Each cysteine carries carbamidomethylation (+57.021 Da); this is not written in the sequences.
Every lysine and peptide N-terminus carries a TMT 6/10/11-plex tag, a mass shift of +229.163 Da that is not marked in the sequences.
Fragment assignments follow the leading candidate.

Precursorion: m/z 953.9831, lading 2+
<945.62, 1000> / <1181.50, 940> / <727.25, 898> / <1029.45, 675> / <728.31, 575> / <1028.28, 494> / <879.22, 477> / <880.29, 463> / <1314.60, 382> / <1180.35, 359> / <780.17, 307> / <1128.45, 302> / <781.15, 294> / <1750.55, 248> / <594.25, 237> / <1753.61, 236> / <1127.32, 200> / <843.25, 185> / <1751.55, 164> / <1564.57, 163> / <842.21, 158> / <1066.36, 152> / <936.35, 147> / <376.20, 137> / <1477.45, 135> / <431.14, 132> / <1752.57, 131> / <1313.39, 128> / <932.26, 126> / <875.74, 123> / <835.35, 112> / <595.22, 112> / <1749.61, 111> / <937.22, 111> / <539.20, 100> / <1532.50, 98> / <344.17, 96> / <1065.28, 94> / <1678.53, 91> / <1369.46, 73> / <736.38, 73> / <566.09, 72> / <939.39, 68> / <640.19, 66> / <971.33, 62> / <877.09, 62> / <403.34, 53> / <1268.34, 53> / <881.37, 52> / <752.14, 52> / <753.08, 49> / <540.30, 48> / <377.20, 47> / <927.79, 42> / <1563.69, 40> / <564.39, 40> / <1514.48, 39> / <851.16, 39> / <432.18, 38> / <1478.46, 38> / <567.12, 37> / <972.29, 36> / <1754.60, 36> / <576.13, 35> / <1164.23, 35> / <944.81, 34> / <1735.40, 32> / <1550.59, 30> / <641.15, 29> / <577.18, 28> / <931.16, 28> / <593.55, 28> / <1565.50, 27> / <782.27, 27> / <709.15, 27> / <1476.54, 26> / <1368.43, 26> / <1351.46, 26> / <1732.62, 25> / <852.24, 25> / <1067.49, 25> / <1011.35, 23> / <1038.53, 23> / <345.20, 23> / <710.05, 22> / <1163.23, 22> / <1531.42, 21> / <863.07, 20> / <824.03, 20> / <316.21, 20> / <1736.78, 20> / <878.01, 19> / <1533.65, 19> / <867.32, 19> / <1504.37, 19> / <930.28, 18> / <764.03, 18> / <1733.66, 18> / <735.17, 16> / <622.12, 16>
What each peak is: 376.20 (y1) | 539.20 (y2) | 640.19 (y3) | 727.25 (y4) | 842.21 (y5) | 971.33 (y6) | 1028.28 (y7) | 1127.32 (y8) | 1313.39 (y9) | 1476.54 (y10) | 1563.69 (y11) | 344.17 (b1) | 431.14 (b2) | 594.25 (b3) | 780.17 (b4) | 879.22 (b5) | 936.35 (b6) | 1065.28 (b7) | 1180.35 (b8) | 1368.43 (b10) | 1531.42 (b11) | 709.15 (y4-H2O) | 1011.35 (y7-NH3) | 576.13 (b3-H2O) | 1351.46 (b10-NH3) | 1514.48 (b11-NH3) | 566.09 (a3) | 752.14 (a4) | 944.81 (parent-H2O++) | 945.62 (parent-NH3++) | 377.20 (y1 isotope) | 432.18 (b2 isotope) | 540.30 (y2 isotope) | 595.22 (b3 isotope) | 641.15 (y3 isotope) | 937.22 (b6 isotope) | 972.29 (y6 isotope)
Best candidate: NSYWVGEDSTYK, firm, 99%
Modifications: only the fixed ones; Precursor mass error: +0.1 ppm; Explained intensity: 46%; Bond coverage: 11 of 11; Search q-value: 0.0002; Protein: Large ribosomal subunit protein eL15 (Rpl15, Q9CZM2); Location: 117-128

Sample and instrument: The origin of the sample is Mus musculus. The proteins were cleaved with trypsin. Frag. method: CID. Fragment m/z values are accurate only to about 0.5.